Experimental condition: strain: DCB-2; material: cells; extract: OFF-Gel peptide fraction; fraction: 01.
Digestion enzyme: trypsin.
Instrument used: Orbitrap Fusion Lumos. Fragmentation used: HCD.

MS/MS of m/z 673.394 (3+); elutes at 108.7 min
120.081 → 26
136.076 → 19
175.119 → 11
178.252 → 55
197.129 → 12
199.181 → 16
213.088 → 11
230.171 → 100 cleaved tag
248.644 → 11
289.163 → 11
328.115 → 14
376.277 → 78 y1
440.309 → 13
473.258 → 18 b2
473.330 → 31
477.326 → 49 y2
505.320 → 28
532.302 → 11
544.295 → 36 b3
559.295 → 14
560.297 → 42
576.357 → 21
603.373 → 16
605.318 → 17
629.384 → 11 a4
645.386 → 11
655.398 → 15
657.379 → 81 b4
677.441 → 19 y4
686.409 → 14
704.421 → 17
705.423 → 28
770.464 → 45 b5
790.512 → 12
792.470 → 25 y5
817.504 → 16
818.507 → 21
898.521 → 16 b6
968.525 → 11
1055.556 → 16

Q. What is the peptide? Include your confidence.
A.
- (tmt)-NEALIQNTLDSLTK(tmt) | 0.99

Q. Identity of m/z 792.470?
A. The peak at m/z 792.470 is the ion y5, which here means the last 5 residues (DSLTK), charge 1+.

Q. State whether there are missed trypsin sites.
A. There are none.

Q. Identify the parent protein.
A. ABC transporter related (Dhaf_0340, B8G1N4), residues 509 to 522.

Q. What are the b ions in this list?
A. b2, b3, b4, b5 and b6.